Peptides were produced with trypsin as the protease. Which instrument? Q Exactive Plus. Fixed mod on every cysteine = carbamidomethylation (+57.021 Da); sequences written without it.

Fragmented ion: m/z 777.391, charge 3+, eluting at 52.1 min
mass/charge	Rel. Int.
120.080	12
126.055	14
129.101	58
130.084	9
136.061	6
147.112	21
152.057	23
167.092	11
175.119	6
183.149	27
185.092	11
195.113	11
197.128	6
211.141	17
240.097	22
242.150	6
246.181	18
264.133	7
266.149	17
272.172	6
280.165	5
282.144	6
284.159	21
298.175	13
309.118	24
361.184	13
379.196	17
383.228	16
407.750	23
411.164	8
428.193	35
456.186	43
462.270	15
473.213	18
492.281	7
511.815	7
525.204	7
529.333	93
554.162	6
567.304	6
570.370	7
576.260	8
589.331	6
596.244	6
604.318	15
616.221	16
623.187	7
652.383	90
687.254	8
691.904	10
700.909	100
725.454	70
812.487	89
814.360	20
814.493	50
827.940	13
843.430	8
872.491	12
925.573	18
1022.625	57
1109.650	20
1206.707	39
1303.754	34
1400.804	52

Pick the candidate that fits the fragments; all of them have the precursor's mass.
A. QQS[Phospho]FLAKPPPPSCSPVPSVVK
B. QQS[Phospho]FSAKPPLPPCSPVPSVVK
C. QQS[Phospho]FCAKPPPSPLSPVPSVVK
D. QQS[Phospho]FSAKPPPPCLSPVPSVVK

Answer: C
In terms of matched b and y ions, the counts are 5 for A, 5 for B, 14 for C and 6 for D.

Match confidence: 99%
Assignments: 120.080: Imm-F, 129.101: y1-H2O, 130.084: y1-NH3, 147.112: y1, 185.092: internal-PS, 195.113: internal-PP, 197.128: internal-PV, 240.097: b2-NH3, 246.181: y2, 264.133: internal-PPS-H2O, 266.149: internal-SPV-H2O, 280.165: internal-SPL-H2O, 282.144: internal-PPS, 284.159: internal-SPV, 298.175: internal-SPL, 379.196: internal-PPPS, 383.228: internal-VPSV, 473.213: b4-H3PO4, 492.281: internal-PPSPL, 511.815: y10++, 529.333: y5, 554.162: b4-NH3, 589.331: internal-PPPSPL, 652.383: y13++, 691.904: y14-H2O++, 700.909: y14++, 725.454: y7, 812.487: y8, 925.573: y9, 1022.625: y10, 1109.650: y11, 1206.707: y12, 1303.754: y13, 1400.804: y14